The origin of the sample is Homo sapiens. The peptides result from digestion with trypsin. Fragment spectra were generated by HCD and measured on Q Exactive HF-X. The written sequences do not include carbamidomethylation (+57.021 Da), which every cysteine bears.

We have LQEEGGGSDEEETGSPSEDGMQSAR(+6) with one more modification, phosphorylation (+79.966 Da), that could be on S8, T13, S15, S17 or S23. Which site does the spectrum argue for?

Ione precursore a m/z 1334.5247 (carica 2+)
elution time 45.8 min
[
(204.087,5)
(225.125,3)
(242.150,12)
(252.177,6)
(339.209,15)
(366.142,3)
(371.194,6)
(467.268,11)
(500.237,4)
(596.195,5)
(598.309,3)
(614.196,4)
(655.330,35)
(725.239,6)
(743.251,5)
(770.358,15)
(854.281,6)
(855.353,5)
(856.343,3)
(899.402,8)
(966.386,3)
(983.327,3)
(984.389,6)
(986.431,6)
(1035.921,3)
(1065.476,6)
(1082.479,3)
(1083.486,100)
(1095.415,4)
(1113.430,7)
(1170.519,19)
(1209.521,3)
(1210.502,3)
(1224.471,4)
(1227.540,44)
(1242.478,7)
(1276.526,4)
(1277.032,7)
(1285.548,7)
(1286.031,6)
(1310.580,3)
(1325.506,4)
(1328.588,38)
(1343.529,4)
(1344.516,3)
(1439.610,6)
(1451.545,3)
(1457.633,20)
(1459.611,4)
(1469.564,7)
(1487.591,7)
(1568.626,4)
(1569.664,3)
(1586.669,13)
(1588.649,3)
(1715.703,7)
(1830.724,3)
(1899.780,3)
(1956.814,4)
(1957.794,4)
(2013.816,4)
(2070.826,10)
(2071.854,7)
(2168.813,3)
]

S8 is the site: LQEEGGGS(ph)DEEETGSPSEDGMQSAR(+6). Ion evidence (y_13 at 1328.588, y_14 at 1457.633 and y_15 at 1586.669) fits S8, not T13. Agreement with y_12 at 1227.540, y_13 at 1328.588 and y_14 at 1457.633 is found for S8 but not for S15. S8 fits y_10 at 1083.486, y_12 at 1227.540 and y_13 at 1328.588; the alternative, S17, fails to.

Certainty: 99%
Fragment ions:
m/z 252.177: y_2 +AR(+6)
m/z 339.209: y_3 +S
m/z 467.268: y_4 +Q
m/z 598.309: y_5 +M
m/z 655.330: y_6 +G
m/z 770.358: y_7 +D
m/z 899.402: y_8 +E
m/z 986.431: y_9 +S
m/z 1083.486: y_10 +P
m/z 1170.519: y_11 +S
m/z 1227.540: y_12 +G
m/z 1328.588: y_13 +T
m/z 1457.633: y_14 +E
m/z 1586.669: y_15 +E
m/z 1715.703: y_16 +E
m/z 2168.813: y_21
m/z 242.150: b_2 +LQ
m/z 371.194: b_3 +E
m/z 500.237: b_4 +E
m/z 1065.476: y_10-18
m/z 1209.521: y_12-18
m/z 1210.502: y_12-17
m/z 1310.580: y_13-18
m/z 1439.610: y_14-18
m/z 1899.780: y_18-98
m/z 2013.816: y_20-98
m/z 2070.826: y_21-98
m/z 1035.921: y_21-98(2+)
m/z 225.125: b_2-17
m/z 855.353: b_9-98
m/z 984.389: b_10-98
m/z 1113.430: b_11-98
m/z 1242.478: b_12-98
m/z 1343.529: b_13-98
m/z 1487.591: b_15-98
m/z 1325.506: p-18(2+)